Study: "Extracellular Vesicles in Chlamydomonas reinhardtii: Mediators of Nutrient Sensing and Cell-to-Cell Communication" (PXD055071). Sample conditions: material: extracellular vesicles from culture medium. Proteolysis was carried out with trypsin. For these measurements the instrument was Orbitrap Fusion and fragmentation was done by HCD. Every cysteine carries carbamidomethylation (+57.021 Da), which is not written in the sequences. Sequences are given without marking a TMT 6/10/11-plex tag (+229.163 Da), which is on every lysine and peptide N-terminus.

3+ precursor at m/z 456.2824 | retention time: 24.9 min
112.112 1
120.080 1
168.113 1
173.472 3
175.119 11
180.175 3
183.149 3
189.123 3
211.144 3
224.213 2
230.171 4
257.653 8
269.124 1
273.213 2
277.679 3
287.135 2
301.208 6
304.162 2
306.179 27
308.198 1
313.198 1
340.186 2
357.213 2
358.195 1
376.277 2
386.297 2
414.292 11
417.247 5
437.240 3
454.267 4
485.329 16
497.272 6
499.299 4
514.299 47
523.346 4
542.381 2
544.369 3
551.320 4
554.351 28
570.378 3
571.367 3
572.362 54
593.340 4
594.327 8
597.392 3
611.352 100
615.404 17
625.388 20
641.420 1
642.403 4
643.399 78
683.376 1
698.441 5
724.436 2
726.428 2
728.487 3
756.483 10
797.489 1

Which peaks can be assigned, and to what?
y1	175.119
y2	304.162
y3	417.247
y4	514.299
y4++	257.653
y5	611.352
y5++	306.179
y6	724.436
b1	301.208
b2	414.292
b3	485.329
b4	572.362
b5	643.399
b6	756.483
y2-NH3	287.135
y4-NH3	497.272
y5-H2O	593.340
y5-NH3	594.327
b4-H2O	554.351
b5-H2O	625.388
a1	273.213
a2	386.297
a4	544.369
a5	615.404
a6	728.487
internal-IP-CO	183.149
internal-IP	211.144
internal-IPP	308.198
internal-PLE	340.186
internal-PPLE	437.240
whole tag	230.171

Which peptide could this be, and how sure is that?
ALASAIPPLER
Reliability: almost certain

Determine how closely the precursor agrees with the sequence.
The theoretical m/z is 456.2800, which gives an error of +5.2 ppm.